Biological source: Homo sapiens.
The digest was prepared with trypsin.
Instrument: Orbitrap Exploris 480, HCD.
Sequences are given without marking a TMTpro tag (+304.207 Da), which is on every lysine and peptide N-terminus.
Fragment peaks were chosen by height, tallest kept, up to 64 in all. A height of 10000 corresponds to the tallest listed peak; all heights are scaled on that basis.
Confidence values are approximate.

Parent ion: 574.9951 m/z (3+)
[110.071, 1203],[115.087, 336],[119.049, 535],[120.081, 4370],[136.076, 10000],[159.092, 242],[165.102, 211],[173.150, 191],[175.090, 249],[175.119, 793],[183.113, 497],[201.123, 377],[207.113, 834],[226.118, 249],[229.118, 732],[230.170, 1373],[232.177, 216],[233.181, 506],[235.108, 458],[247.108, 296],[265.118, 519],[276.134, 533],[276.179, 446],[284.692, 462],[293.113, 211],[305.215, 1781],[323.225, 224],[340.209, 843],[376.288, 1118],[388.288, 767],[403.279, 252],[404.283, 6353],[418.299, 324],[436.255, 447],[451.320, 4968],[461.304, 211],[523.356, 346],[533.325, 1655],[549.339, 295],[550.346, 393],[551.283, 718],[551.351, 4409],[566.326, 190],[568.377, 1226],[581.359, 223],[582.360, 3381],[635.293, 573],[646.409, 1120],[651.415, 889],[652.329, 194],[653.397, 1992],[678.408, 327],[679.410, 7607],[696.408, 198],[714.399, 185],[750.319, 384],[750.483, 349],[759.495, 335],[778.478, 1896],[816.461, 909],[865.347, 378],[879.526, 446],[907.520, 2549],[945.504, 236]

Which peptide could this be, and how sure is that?
VFQVEYAMK
Assignment confidence: confident

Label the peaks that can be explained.
120.081 (imm. F), 136.076 (imm. Y), 201.123 (int. VE-CO), 207.113 (int. YA-CO), 229.118 (int. VE), 235.108 (int. YA), 265.118 (int. EY-CO), 276.134 (int. FQ), 293.113 (int. EY), 305.215 (whole tag), 376.288 (a1+), 404.283 (b1+), 451.320 (y1+), 523.356 (a2+), 551.351 (b2+), 582.360 (y2+), 651.415 (a3+), 653.397 (y3+), 679.410 (b3+), 750.483 (a4+), 778.478 (b4+), 816.461 (y4+), 879.526 (a5+), 907.520 (b5+), 945.504 (y5+)

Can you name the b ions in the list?
b1, b2, b3, b4 and b5.

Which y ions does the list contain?
y1, y2, y3, y4 and y5.

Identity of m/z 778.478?
The ion observed at m/z 778.478 is b4+. It represents the first 4 residues (VFQV), charge 1+.